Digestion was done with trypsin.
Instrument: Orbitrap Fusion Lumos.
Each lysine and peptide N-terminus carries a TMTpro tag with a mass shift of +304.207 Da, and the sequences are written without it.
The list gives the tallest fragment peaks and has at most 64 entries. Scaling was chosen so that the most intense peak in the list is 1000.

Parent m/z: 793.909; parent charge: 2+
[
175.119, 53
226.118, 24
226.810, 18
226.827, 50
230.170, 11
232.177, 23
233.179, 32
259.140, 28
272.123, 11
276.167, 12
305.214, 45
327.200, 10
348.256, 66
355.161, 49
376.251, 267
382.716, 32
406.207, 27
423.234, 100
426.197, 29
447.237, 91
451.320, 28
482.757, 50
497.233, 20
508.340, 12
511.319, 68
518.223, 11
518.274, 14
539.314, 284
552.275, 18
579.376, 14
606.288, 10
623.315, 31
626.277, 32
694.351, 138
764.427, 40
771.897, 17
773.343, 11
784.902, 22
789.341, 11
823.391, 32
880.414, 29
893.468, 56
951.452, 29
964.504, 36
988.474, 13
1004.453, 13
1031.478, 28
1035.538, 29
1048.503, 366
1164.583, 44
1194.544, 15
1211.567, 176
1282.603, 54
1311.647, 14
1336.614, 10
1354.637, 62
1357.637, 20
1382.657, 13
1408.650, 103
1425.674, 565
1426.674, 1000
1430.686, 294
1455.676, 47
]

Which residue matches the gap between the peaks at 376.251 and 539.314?
They sit 163.063 apart, and that matches tyrosine (Y) (residue mass 163.063).

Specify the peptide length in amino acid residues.
11 residues.

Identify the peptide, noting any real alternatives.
{"AYPQEAAEFTR": 0.99}

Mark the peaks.
y1 175.119, y2 276.167, y3 423.234, y4 552.275, y5 623.315, y6 694.351, y7 823.391, y8 951.452, y9 1048.503, y10 1211.567, y10^2 606.288, b1 376.251, b2 539.314, b4 764.427, b5 893.468, b6 964.504, b7 1035.538, b8 1164.583, b9 1311.647, y2-NH3 259.140, y3-NH3 406.207, y9-NH3 1031.478, y10-NH3 1194.544, a1 348.256, a2 511.319, precursor-H2O^2 784.902, PQ internal 226.118, EAA internal 272.123, PQE internal 355.161, PQEA internal 426.197, PQEAA internal 497.233, YPQE internal 518.223, PQEAAE internal 626.277, whole tag 305.214

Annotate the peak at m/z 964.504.
It is b6 at m/z 964.504: the first 6 residues (AYPQEA), charge 1+.